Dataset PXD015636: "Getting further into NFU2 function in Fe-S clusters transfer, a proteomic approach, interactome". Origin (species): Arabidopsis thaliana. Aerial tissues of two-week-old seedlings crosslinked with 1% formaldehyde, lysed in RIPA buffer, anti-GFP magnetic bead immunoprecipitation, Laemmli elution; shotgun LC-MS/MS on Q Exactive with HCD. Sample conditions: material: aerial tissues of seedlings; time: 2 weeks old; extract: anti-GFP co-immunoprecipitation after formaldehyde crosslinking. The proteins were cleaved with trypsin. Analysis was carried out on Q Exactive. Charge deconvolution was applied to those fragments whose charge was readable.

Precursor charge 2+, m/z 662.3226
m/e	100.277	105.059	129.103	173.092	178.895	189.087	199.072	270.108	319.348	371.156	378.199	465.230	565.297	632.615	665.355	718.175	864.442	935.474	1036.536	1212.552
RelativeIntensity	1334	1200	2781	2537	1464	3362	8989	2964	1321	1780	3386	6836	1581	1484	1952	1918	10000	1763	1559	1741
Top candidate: DTATAAQTVSSSGK, probability 90%
Share of listed intensity explained: 80%
Bond coverage: 6 of 13
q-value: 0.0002
Precursor neutral mass: 1322.631 Da
What each peak is:
y1-H2O 129.103
int TA 173.092
a2 189.087
b2-H2O 199.072
b3-H2O 270.108
b4-H2O 371.156
y4 378.199
y5 465.230
y7 665.355
y9 864.442
y10 935.474
y11 1036.536